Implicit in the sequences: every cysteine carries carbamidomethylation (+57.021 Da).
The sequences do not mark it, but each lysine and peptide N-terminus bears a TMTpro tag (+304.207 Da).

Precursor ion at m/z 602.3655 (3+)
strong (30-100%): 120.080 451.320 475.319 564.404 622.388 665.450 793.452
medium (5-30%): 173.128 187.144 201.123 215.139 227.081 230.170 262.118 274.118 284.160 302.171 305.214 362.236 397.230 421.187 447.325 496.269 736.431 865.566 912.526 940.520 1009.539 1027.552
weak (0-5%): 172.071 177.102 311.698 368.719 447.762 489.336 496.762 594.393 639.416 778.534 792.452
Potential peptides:
#1 GIFNGFSITLK - 99%
Mods: only the fixed ones
Molecular formula: C73[13C]14H139N15[15N]4O21
Calculated mass: 1804.0744 Da
Mass error: +0.1 ppm
Intensity explained: 88%
From protein: Solute carrier family 25 member 3 (Slc25a3, P16036)
Location: 96-106
Measured neutral mass: 1804.075 Da
Order not fixed by the main ion series: none
Ions assigned:
m/z 120.080: F immonium
m/z 172.071: internal NG
m/z 173.128: internal SI-CO
m/z 187.144: internal IT-CO
m/z 201.123: internal SI
m/z 215.139: internal IT
m/z 262.118: internal FN
m/z 284.160: internal SIT-H2O
m/z 302.171: internal SIT
m/z 305.214: cleaved tag
m/z 362.236: b1
m/z 447.325: a2
m/z 451.320: y1
m/z 475.319: b2
m/z 564.404: y2
m/z 594.393: a3
m/z 622.388: b3
m/z 665.450: y3
m/z 736.431: b4
m/z 778.534: y4
m/z 793.452: b5
m/z 865.566: y5
m/z 912.526: a6
m/z 940.520: b6
m/z 1009.539: b7-H2O
m/z 1027.552: b7

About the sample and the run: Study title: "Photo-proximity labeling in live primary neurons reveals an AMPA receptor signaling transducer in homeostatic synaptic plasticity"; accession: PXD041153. Organism: Rattus norvegicus. Conditions of this sample: material: primary neurons. The peptides come from proteins digested with trypsin. Instrument = Orbitrap Exploris 480. Note that fragments of known charge are reported as if singly charged.